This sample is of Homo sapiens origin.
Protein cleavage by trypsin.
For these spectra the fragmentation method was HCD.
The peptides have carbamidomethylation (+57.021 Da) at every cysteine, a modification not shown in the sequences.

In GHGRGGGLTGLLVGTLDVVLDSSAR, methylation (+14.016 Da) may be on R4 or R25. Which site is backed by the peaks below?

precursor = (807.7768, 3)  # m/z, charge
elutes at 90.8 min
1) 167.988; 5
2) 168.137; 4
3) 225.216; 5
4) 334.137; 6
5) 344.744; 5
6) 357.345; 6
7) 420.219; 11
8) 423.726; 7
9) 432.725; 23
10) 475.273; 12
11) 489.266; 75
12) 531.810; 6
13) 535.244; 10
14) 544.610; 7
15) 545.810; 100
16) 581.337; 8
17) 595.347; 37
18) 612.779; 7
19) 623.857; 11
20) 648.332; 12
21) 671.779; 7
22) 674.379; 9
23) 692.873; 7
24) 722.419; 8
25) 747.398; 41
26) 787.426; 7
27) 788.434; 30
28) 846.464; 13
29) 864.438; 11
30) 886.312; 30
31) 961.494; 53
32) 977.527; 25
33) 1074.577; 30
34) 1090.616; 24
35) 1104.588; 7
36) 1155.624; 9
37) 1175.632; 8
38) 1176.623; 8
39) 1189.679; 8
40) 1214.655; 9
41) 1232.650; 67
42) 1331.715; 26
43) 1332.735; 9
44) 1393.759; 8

It is R4, and not R25, that fits b11++ at 489.266, b12++ at 545.810 and y12+ at 1232.650. The site of modification is R4; the peptide is GHGR[Methyl]GGGLTGLLVGTLDVVLDSSAR.

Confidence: 0.99
Assigned peaks:
ion	m/z
y4+	420.219
b10++	432.725
b11++	489.266
y5+	535.244
b12++	545.810
b13++	595.347
b14++	623.857
y6+	648.332
b15++	674.379
y7+	747.398
b17++	788.434
y8+	846.464
b10+	864.438
y9+	961.494
b11+	977.527
y10+	1074.577
b12+	1090.616
y11+	1175.632
b13+	1189.679
y12+	1232.650
y13+	1331.715